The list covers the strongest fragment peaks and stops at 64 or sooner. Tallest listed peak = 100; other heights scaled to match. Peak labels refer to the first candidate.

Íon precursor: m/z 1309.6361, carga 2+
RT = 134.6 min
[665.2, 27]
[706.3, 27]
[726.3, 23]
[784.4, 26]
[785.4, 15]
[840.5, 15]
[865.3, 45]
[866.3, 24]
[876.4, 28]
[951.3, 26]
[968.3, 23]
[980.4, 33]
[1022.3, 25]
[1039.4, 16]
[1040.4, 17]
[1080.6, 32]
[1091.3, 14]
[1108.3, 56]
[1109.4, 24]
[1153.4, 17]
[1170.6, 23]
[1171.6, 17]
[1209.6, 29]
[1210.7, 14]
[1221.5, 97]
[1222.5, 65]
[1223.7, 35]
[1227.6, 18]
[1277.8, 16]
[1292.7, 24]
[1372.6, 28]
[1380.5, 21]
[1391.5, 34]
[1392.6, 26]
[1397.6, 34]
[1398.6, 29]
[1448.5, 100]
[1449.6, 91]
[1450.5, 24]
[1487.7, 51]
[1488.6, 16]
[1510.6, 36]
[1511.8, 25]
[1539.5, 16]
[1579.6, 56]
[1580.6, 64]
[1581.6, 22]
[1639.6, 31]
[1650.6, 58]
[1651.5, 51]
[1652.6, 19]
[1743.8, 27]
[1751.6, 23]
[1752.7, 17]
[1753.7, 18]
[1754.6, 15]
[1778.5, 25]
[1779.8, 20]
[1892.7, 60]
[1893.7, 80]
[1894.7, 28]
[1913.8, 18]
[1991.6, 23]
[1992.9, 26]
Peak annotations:
1448.5	y14+
1221.5	y11+
1449.6	y14+ M+1
1893.7	y18+ M+1
1222.5	y11+ M+1
1580.6	y15+ M+1
1892.7	y18+
1650.6	y16+
1108.3	y10+
1579.6	y15+
1651.5	y16+ M+1
865.3	y8+
1510.6	b15+
1391.5	y13+
1397.6	b14+
980.4	y9+
1209.6	y23++
1398.6	b14+ M+1
665.2	y6+
1392.6	y13+ M+1
951.3	b9-NH3+
1022.3	b10-NH3+
866.3	y8+ M+1
1109.4	y10+ M+1
968.3	b9+
726.3	b7+
1380.5	b14-NH3+
1753.7	b17+
1153.4	b11-NH3+
1039.4	b10+
1754.6	b17+ M+1
1091.3	y10-NH3+
Proposed sequence: AEGQQLVNQAMGGILQDSINEM[+15.9949]GAK
Estimated probability: 99%
Not ruled out: none in contention
Chemical formula: C107H180N32O40S2 | Precursor mass error: +3.8 ppm | Source protein: Uncharacterized protein YggN (yggN, P0ADT1) | Observed mass: 2617.258 Da

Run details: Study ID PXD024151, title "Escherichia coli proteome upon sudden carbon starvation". Taxon: Escherichia coli. Recorded for this sample: material: cells. The proteins had been digested by trypsin. The fragmentation method was CID, and the measurements were made on LTQ Orbitrap Elite. The fragment scans are low resolution (about ±0.5 m/z).